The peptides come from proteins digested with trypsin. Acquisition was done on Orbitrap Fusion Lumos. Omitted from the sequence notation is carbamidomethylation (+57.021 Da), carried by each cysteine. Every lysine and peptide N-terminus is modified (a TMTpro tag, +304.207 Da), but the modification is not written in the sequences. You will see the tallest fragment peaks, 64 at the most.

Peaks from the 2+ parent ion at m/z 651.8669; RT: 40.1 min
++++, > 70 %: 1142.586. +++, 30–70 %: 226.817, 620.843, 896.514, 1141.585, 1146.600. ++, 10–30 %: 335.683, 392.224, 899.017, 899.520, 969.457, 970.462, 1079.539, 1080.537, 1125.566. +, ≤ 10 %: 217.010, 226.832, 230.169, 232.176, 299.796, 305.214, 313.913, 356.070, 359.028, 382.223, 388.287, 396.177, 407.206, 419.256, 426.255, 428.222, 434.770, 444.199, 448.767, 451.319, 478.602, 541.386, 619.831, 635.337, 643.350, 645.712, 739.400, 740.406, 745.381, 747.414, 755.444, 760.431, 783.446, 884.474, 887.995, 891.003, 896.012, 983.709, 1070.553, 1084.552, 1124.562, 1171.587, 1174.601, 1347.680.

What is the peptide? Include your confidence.
NHNLIMTR
Confidence in the match: 95%

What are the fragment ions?
cleaved tag at 305.21, b4(2+) at 392.22, y3 at 407.21, b1 at 419.26, b5(2+) at 448.77, prec-17(2+) at 643.35, y6 at 747.41, a4 at 755.44, b4 at 783.45, y7 at 884.47